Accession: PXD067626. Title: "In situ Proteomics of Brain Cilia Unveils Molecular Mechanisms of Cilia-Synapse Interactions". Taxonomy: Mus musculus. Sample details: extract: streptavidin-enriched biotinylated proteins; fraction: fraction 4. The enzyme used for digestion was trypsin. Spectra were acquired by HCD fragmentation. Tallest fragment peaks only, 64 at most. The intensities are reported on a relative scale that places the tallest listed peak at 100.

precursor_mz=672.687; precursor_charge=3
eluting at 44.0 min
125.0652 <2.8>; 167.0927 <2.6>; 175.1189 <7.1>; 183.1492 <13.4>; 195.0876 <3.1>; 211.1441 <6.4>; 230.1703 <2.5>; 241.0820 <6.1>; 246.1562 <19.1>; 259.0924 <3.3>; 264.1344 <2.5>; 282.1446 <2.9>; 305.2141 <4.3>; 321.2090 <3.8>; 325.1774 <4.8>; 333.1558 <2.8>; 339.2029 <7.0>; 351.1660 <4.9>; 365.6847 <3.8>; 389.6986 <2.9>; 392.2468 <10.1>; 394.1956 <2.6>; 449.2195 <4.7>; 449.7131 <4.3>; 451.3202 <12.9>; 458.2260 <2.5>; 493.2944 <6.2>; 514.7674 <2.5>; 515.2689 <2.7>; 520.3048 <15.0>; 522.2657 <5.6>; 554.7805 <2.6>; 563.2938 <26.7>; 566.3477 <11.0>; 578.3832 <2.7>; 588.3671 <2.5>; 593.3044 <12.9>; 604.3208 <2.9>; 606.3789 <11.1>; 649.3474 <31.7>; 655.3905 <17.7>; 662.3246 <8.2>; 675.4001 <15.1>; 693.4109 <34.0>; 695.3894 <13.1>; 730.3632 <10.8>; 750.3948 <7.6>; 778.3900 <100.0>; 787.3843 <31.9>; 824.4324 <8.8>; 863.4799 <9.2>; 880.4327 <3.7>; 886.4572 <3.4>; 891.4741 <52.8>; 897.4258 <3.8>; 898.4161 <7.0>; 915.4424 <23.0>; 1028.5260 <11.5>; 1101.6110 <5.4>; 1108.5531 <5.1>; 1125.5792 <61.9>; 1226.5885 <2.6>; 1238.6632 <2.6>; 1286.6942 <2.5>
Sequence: (+304.21)-SQEEIPLQGHAFEAR - confident
Specificity: one end was not made by the enzyme | Residues the ladder does not order: F12-E13
Fragment annotation:
y1	175.12
y2	246.16
y4	522.27
y5	593.30
y6	730.36
y6^2+	365.68
y7	787.38
y7^2+	394.20
y8	915.44
y8^2+	458.23
y9	1028.53
y9^2+	514.77
y10	1125.58
y10^2+	563.29
y11	1238.66
b1	392.25
b2	520.30
b3	649.35
b4	778.39
b5	891.47
b7	1101.61
b9	1286.69
y8-H2O	897.43
y8-NH3	898.42
y8-H2O^2+	449.22
y8-NH3^2+	449.71
y10-NH3	1108.55
y10-NH3^2+	554.78
a4	750.39
a5	863.48
int GH-CO	167.09
int IP-CO	183.15
int GH	195.09
int IP	211.14
int EE-H2O	241.08
int EE	259.09
int PLQ	339.20
int PLQGHA	604.32
cleaved tag	305.21
y9^2+ 13C	515.27